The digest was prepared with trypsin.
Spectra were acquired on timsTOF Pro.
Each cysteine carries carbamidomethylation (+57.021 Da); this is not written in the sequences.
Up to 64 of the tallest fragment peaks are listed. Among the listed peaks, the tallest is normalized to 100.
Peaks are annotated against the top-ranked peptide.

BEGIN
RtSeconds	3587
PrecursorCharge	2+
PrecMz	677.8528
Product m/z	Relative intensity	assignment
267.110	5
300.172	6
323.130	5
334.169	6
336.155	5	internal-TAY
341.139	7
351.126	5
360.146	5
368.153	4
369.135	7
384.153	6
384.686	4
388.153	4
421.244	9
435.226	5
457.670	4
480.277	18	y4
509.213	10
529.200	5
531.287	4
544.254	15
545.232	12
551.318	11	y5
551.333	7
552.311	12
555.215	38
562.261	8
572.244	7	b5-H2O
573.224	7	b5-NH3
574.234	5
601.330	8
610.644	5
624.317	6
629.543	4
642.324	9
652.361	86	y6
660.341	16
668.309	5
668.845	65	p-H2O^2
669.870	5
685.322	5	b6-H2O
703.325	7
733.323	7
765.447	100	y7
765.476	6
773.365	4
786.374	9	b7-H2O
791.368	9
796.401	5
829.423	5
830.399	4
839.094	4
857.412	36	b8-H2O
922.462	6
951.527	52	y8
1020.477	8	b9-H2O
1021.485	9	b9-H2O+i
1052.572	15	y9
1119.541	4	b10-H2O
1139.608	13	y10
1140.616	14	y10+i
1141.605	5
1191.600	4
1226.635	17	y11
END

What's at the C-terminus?
K (lysine).

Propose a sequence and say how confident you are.
QSSTWLTAYVAK
Estimated confidence: very strong